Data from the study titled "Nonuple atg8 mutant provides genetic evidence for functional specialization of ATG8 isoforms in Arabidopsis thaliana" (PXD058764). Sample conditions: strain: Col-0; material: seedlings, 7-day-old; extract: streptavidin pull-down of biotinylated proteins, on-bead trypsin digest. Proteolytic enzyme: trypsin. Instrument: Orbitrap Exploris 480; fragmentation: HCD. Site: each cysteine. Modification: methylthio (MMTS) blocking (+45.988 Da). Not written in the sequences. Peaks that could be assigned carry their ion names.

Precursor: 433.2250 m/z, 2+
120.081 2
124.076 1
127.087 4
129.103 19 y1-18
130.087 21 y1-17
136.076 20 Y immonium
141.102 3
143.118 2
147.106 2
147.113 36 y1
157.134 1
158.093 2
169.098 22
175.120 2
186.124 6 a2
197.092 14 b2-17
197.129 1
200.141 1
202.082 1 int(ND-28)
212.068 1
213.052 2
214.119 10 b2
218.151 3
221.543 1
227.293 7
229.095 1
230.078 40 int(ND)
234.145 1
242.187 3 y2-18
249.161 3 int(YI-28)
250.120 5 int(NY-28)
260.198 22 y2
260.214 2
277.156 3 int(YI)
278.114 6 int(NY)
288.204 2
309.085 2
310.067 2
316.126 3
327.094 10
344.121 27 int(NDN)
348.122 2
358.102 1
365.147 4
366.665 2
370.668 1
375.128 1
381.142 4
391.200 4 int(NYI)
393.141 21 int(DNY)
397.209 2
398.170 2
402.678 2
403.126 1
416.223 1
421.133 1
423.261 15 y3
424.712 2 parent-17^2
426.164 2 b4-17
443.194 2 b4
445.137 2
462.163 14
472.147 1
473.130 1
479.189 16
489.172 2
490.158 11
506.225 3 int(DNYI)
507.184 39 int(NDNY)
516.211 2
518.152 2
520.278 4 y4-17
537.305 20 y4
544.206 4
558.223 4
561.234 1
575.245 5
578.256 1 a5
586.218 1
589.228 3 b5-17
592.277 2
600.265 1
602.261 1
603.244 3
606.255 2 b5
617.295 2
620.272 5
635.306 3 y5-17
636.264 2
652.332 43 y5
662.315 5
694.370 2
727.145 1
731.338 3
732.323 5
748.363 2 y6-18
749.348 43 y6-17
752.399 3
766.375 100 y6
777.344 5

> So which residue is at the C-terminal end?
Lysine (K)

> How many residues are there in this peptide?
7 residues long.

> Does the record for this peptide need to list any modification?
Modifications to report: none.

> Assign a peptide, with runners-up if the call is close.
VNDNYIK
Confidence in the match: near certain, 99%
Alternative assignments: n/a

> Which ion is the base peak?
m/z 766.375 is labelled y6, which refers to the last 6 residues (NDNYIK), charge 1+.